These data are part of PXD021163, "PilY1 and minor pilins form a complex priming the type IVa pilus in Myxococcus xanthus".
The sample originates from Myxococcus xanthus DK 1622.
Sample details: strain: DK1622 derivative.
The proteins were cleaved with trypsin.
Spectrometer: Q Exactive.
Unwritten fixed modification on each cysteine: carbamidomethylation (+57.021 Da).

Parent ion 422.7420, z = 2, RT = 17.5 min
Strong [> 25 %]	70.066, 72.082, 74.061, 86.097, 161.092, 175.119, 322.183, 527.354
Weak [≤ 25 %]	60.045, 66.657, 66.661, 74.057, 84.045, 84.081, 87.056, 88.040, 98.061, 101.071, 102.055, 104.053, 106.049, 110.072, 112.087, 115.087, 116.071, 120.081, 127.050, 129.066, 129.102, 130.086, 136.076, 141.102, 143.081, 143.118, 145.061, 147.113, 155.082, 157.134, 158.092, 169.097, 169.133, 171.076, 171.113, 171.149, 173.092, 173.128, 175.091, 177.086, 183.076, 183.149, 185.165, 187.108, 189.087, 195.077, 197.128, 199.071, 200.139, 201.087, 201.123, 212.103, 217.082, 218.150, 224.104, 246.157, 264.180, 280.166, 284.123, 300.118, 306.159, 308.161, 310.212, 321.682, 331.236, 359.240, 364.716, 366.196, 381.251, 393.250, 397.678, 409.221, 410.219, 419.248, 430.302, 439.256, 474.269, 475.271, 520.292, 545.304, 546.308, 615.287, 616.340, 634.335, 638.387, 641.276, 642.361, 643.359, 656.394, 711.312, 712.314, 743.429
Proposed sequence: TSEPVLAK (confidence 99%)
Modifications: none | Formula: C37H65N9O13 | Calculated mass: 843.4702 Da | Precursor error: -0.9 ppm | Bond coverage: 7 of 7 | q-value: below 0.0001 | Taxon: Myxococcus xanthus | Neutral mass: 843.469 Da | Order taken from the database: none
Peak labels: 70.066 -> imm(P), 86.097 -> imm(L/I), 74.061 -> a1, 161.092 -> a2, 72.082 -> imm(V), 527.354 -> y5, 102.055 -> imm(E), 147.113 -> y1, 189.087 -> b2, 129.102 -> y1-H2O, 197.128 -> int. PV, 171.076 -> b2-H2O, 84.045 -> imm(E-H2O), 84.081 -> imm(K-NH3), 218.150 -> y2, 331.236 -> y3, 310.212 -> int. PVL, 130.086 -> y1-NH3, 638.387 -> y6-H2O, 743.429 -> y7, 656.394 -> y6, 300.118 -> b3-H2O, 264.180 -> y5^2+, 60.045 -> imm(S), 169.133 -> int. PV-CO, 199.071 -> int. SE-H2O, 381.251 -> int. PVLA, 217.082 -> int. SE, 201.123 -> y2-NH3, 200.139 -> y2-H2O, 430.302 -> y4, 439.256 -> int. EPVL